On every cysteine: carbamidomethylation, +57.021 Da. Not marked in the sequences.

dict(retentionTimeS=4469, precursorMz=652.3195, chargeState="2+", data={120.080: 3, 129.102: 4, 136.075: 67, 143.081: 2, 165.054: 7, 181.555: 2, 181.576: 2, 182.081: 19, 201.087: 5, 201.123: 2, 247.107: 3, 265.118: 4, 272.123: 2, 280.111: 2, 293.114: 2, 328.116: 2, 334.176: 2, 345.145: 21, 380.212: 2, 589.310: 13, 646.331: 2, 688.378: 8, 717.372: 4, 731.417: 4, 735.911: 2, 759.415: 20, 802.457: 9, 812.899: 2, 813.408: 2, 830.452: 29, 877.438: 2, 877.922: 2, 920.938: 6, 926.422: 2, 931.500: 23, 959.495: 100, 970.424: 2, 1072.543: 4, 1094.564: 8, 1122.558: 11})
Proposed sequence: LGRFDVAAEYY - 99%
Formula: C61H86N14O18 | Mass error: -0.0 ppm | Share of listed intensity explained: 86% | Bonds covered: 6 of 10 | Protein match: G-protein-signaling modulator 1 (GPSM1, Q86YR5) | Taxon: Homo sapiens | Residues whose order the peaks leave open: L1-D5
Explained peaks: 182.081 -> y1; 345.145 -> y2; 589.310 -> b5; 688.378 -> b6; 759.415 -> b7; 380.212 -> b7^2; 830.452 -> b8; 959.495 -> b9; 1122.558 -> b10; 731.417 -> a7; 802.457 -> a8; 931.500 -> a9; 1094.564 -> a10; 143.081 -> int. AA; 201.087 -> int. AE; 265.118 -> int. EY-CO; 272.123 -> int. AAE; 293.114 -> int. EY; 120.080 -> imm. F; 136.075 -> imm. Y

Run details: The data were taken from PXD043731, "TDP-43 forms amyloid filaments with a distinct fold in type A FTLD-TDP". Organism(s): Homo sapiens. Cleavage enzyme: chymotrypsin. Which instrument and fragmentation? Orbitrap Eclipse and HCD.